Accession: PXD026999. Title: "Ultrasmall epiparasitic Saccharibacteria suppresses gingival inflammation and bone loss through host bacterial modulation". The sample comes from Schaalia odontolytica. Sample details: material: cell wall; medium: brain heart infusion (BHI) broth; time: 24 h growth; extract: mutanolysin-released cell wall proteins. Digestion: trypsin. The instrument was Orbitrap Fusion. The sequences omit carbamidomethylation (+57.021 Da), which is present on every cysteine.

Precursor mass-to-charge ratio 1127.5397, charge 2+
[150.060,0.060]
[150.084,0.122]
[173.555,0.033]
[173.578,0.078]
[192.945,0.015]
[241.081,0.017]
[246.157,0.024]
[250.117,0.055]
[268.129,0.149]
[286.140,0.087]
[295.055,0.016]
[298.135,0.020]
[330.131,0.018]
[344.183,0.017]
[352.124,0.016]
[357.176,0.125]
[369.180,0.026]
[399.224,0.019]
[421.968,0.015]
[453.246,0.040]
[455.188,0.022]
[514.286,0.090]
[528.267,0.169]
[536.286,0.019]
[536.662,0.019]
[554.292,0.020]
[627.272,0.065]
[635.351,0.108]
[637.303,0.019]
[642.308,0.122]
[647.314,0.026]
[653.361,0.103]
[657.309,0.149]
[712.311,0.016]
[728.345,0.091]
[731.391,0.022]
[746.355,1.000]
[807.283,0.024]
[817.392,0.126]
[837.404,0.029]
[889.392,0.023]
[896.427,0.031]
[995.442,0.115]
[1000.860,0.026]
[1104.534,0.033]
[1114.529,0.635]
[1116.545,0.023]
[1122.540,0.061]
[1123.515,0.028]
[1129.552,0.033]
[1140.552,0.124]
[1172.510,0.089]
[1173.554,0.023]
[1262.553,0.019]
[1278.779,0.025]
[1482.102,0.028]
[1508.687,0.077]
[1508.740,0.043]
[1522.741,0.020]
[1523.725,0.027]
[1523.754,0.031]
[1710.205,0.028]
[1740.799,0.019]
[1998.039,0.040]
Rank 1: TTTPIPNNETAPEAAPSTIEEA - toss-up, 60%
Precursor neutral mass: 2253.065 Da
Fragment annotation:
[150.060,0.060] none
[150.084,0.122] none
[173.555,0.033] none
[173.578,0.078] none
[192.945,0.015] none
[241.081,0.017] none
[246.157,0.024] none
[250.117,0.055] none
[268.129,0.149] none
[286.140,0.087] b3-H2O
[295.055,0.016] none
[298.135,0.020] none
[330.131,0.018] y3-H2O
[344.183,0.017] internal-TIE
[352.124,0.016] none
[357.176,0.125] internal-APST
[369.180,0.026] none
[399.224,0.019] internal-PSTI
[421.968,0.015] none
[453.246,0.040] none
[455.188,0.022] internal-PNNE
[514.286,0.090] b5
[528.267,0.169] internal-PSTIE
[536.286,0.019] internal-PIPNN
[536.662,0.019] none
[554.292,0.020] none
[627.272,0.065] internal-PNNETA
[635.351,0.108] none
[637.303,0.019] none
[642.308,0.122] none
[647.314,0.026] none
[653.361,0.103] none
[657.309,0.149] internal-PSTIEE
[712.311,0.016] none
[728.345,0.091] y7-H2O
[731.391,0.022] none
[746.355,1.000] y7
[807.283,0.024] none
[817.392,0.126] y8
[837.404,0.029] none
[889.392,0.023] none
[896.427,0.031] none
[995.442,0.115] none
[1000.860,0.026] none
[1104.534,0.033] none
[1114.529,0.635] y11
[1116.545,0.023] none
[1122.540,0.061] b11-H2O
[1123.515,0.028] b11-NH3
[1129.552,0.033] none
[1140.552,0.124] b11
[1172.510,0.089] none
[1173.554,0.023] none
[1262.553,0.019] none
[1278.779,0.025] none
[1482.102,0.028] none
[1508.687,0.077] none
[1508.740,0.043] none
[1522.741,0.020] none
[1523.725,0.027] none
[1523.754,0.031] none
[1710.205,0.028] none
[1740.799,0.019] y17
[1998.039,0.040] none